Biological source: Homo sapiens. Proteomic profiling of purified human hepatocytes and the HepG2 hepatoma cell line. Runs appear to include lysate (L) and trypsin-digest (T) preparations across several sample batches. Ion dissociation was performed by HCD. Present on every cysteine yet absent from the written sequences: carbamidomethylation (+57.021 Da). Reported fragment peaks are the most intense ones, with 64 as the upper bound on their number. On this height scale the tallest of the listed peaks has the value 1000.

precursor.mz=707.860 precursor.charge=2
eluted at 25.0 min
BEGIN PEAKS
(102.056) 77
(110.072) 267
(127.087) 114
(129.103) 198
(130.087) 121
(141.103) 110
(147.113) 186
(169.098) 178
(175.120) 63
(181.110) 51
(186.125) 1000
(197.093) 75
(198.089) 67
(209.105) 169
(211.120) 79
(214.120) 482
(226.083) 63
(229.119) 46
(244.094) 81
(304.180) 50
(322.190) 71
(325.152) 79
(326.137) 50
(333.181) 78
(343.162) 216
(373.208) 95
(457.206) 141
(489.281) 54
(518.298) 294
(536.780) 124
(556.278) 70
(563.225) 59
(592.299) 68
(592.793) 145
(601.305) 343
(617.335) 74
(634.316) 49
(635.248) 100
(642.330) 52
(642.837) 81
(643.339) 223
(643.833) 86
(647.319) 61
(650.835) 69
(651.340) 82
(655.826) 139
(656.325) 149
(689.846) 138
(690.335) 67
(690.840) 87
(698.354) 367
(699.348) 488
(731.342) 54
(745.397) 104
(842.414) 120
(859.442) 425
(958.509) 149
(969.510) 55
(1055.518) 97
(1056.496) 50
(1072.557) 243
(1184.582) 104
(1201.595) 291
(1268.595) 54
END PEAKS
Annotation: 102.056 E immonium, 129.103 y1-18, 130.087 y1-17, 147.113 y1, 186.125 a2, 197.093 b2-17, 214.120 b2, 226.083 internal EN-18, 229.119 internal VE, 244.094 internal EN, 325.152 b3-18, 326.137 b3-17, 333.181 y3, 343.162 b3, 373.208 y6^2, 457.206 b4, 489.281 y4, 536.780 y9^2, 556.278 b5, 592.299 y10-18^2, 592.793 y10-17^2, 601.305 y10^2, 617.335 y5, 642.330 y11-17^2, 642.837 y11-17^2+i, 650.835 y11^2, 651.340 y11^2+i, 699.348 precursor-17^2, 745.397 y6, 842.414 y7-17, 859.442 y7, 958.509 y8, 1055.518 y9-17, 1072.557 y9, 1184.582 y10-17, 1201.595 y10, 1268.595 b11
Candidates, best first:
1) NVENVNQQRGEK - 0.99
Calculated monoisotopic mass: 1413.6961 Da | Backbone bonds with an ion: 10 of 11 | Organism: Homo sapiens | Order not shown by the fragments: G10-E11